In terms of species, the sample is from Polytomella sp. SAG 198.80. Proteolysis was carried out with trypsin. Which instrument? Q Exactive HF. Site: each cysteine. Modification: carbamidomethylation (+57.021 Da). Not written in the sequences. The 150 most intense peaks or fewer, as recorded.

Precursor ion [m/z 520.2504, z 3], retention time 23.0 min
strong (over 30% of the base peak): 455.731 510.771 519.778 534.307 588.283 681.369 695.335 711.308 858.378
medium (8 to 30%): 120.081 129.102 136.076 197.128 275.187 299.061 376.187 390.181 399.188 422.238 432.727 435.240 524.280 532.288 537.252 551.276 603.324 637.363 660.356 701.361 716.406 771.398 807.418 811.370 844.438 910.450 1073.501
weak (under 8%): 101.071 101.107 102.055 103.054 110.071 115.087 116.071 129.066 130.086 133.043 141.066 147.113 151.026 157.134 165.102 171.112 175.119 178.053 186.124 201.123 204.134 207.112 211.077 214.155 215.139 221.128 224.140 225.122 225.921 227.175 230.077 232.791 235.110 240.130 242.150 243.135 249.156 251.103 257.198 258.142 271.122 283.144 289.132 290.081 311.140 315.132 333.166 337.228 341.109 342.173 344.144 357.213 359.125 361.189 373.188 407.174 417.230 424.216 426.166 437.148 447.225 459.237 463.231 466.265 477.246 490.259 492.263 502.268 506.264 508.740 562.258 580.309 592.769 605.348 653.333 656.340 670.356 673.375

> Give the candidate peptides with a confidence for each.
KPM[Oxidation]SQIFCEFAGK
How sure: 0.98
Could also be: n/a

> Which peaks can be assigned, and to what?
{"101.07": "immonium Q", "101.11": "a1", "102.06": "immonium E", "120.08": "immonium F", "129.10": "y1-H2O", "130.09": "y1-NH3", "133.04": "immonium C(cam)", "147.11": "y1", "186.12": "y2-H2O", "204.13": "y2", "258.14": "y3-NH3", "373.19": "b3", "422.24": "y4", "437.15": "int. FCE", "524.28": "b5-CH4SO", "551.28": "y5", "588.28": "b5", "637.36": "b6-CH4SO", "701.36": "b6", "711.31": "y6", "858.38": "y7"}
Another precursor seems to contribute: QLIEGGDYFVCKK, 3+, precursor 519.60. Ions: b2 242.15, y4 534.31, y5 681.37, y6 844.44, y9 1073.50